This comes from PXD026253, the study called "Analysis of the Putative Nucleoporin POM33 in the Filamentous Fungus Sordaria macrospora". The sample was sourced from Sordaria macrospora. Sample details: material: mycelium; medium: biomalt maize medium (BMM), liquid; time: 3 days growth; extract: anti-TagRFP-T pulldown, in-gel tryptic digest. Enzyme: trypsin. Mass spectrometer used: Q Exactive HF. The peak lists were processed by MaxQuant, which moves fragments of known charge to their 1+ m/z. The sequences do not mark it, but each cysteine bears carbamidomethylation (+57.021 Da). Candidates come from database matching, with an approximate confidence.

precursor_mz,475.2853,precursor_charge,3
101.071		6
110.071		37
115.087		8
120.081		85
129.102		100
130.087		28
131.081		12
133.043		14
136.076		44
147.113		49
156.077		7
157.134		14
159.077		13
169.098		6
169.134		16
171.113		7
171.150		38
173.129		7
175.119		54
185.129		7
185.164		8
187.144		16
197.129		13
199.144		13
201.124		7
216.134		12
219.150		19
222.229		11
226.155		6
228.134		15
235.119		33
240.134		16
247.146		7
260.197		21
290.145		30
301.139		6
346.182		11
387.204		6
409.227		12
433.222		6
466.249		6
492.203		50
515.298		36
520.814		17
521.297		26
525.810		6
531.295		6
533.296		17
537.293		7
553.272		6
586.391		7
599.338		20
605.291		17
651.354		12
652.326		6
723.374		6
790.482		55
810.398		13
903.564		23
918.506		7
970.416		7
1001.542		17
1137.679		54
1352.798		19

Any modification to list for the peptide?
No, nothing to report.

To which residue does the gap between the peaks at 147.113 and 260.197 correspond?
A difference of 113.084 is observed; it matches leucine or isoleucine (L/I), residue mass 113.084.

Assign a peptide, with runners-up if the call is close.
ASKPHLGFVQVLK
Confidence: 99%

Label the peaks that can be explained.
101.071  immonium Q
110.071  immonium H
120.081  immonium F
129.102  y1-H2O
130.087  y1-NH3
131.081  a2
147.113  y1
159.077  b2
260.197  y2
520.814  y9²⁺
533.296  b10²⁺
586.391  y5
790.482  y7
903.564  y8
1137.679  y10
1352.798  y12

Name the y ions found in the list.
y1, y2, y5, y7, y8, y9, y10 and y12.

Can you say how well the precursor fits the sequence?
The calculated value is m/z 475.2855, and the resulting error is -0.5 ppm.

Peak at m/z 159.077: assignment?
The peak at m/z 159.077 belongs to b2, i.e. the first 2 residues (AS), charge 1+.